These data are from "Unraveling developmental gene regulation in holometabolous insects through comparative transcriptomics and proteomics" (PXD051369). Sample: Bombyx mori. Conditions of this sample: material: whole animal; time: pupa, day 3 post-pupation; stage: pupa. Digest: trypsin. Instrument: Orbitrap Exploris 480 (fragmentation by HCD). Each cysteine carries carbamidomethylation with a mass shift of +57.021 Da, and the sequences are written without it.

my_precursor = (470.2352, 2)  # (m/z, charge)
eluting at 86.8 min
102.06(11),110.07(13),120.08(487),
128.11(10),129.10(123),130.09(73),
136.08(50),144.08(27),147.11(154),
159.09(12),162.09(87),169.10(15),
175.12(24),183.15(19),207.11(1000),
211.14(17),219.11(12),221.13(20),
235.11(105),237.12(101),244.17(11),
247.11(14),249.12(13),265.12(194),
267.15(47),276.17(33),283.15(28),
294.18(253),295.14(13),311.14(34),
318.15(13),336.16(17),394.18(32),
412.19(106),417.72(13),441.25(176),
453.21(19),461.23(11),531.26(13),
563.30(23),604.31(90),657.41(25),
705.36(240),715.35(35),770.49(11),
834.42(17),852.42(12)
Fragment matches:
m/z 207.11: a2
m/z 120.08: immonium F
m/z 294.18: y2
m/z 705.36: y5
m/z 265.12: TY internal
m/z 441.25: y3
m/z 147.11: y1
m/z 129.10: y1-H2O
m/z 412.19: FTY internal
m/z 235.11: b2
m/z 237.12: TY-CO internal
m/z 604.31: y4
m/z 130.09: y1-NH3
m/z 136.08: immonium Y
m/z 267.15: FF-CO internal
m/z 311.14: YF internal
m/z 276.17: y2-H2O
m/z 394.18: FTY-H2O internal
m/z 283.15: YF-CO internal
m/z 221.13: FT-CO internal
m/z 834.42: y6-H2O
m/z 336.16: b3
m/z 247.11: TY-H2O internal
m/z 249.12: FT internal
m/z 295.14: FF internal
m/z 417.72: y6-H2O²⁺
m/z 318.15: b3-H2O
m/z 852.42: y6
m/z 461.23: precursor-H2O²⁺
Ranked matches:
1. SFTYFFK (prob. 99%)
Formula: C49H62N8O11 | Theoretical neutral mass: 938.4538 Da | Precursor mass error: +2.2 ppm | Protein match: ADP-dependent glucokinase (A0A8R2R125) | Protein's organism: Bombyx mori